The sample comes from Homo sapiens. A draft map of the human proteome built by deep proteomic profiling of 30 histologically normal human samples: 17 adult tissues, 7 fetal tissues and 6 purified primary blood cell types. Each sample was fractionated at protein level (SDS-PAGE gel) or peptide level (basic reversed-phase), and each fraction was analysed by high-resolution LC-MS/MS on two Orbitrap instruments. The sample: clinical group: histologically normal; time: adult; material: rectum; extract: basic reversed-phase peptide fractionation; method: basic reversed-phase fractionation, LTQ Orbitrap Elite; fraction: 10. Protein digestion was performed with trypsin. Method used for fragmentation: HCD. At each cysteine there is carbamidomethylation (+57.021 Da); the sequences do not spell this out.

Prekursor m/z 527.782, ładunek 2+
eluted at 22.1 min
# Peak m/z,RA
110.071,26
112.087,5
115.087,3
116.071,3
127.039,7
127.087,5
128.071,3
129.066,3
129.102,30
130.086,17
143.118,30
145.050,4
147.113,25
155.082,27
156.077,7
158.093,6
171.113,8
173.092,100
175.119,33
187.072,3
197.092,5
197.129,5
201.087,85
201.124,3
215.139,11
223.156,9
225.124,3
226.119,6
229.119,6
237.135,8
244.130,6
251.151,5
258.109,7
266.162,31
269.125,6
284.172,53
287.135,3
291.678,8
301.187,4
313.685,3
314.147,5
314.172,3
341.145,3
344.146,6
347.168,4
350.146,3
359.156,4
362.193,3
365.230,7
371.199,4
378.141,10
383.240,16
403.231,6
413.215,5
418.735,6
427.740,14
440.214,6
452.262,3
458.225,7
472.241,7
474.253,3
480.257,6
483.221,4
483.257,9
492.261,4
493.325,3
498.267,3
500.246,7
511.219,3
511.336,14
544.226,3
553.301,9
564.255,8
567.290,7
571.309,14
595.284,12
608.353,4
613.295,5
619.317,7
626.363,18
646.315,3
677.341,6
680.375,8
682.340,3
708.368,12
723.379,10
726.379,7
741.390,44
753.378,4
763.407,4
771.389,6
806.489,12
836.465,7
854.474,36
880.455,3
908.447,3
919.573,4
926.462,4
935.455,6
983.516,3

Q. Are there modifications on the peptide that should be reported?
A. Yes. Modification list: deamidation on N4.

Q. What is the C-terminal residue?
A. The residue is lysine (K).

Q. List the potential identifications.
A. AELN(+0.98)DKVHK
Reliability: near certain
Could also be: none in contention

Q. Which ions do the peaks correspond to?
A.
110.07 → Imm-H
129.10 → y1-H2O+
130.09 → y1-NH3+
147.11 → y1+
173.09 → a2+
201.09 → b2+
201.12 → int(LN(+0.98)-CO)
229.12 → int(LN(+0.98))
237.14 → int(VH)
244.13 → int(DK)
266.16 → y2-H2O+
284.17 → y2+
313.69 → y5++
314.17 → b3+
344.15 → int(LN(+0.98)D)
359.16 → int(N(+0.98)DK)
362.19 → y6-H2O++
365.23 → y3-H2O+
371.20 → y6++
383.24 → y3+
418.74 → y7-H2O++
427.74 → y7++
458.23 → int(N(+0.98)DKV)
472.24 → int(LN(+0.98)DK)
480.26 → int(DKVH)
483.26 → y8-H2O++
492.26 → y8++
493.33 → y4-H2O+
511.34 → y4+
544.23 → b5+
608.35 → y5-H2O+
626.36 → y5+
723.38 → y6-H2O+
741.39 → y6+
753.38 → b7-H2O+
771.39 → b7+
836.47 → y7-H2O+
854.47 → y7+
880.46 → a8+
908.45 → b8+
983.52 → y8+